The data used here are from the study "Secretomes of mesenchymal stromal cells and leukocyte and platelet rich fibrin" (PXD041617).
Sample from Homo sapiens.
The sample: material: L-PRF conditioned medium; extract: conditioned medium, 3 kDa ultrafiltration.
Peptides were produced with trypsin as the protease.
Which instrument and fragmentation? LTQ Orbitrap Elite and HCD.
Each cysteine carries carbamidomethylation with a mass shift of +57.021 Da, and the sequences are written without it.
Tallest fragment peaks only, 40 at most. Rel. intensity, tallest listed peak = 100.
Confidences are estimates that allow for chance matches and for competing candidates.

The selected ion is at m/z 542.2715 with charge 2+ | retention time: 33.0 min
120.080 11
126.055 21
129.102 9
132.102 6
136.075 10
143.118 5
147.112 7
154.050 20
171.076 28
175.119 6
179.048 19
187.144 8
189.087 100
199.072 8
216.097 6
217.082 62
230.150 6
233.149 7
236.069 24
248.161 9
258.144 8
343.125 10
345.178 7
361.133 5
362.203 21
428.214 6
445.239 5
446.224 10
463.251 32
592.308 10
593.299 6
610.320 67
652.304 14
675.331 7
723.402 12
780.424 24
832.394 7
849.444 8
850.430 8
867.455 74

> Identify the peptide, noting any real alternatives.
SESGIFTNTK (confidence 99%)

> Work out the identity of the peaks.
- a2, 189.087
- y8, 867.455
- y5, 610.320
- b2, 217.082
- y4, 463.251
- y7, 780.424
- y3, 362.203
- y6, 723.402
- immonium F, 120.080
- b4-H2O, 343.125
- y4-NH3, 446.224
- y5-H2O, 592.308
- y1-H2O, 129.102
- y2, 248.161
- y8-H2O, 849.444
- b2-H2O, 199.072
- y8-NH3, 850.430
- int(SGI), 258.144
- y3-NH3, 345.178
- y1, 147.112
- int(TN), 216.097
- y2-H2O, 230.150
- b4, 361.133
- y4-H2O, 445.239

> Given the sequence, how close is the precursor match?
The theoretical m/z is 542.2695, which gives an error of +3.7 ppm.

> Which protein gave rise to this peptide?
Fibrinogen alpha chain (FGA, P02671), residues 549 to 558.

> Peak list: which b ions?
b2 and b4.

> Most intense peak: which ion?
The m/z 189.087 peak is a2, meaning the first 2 residues (SE), charge 1+, minus CO.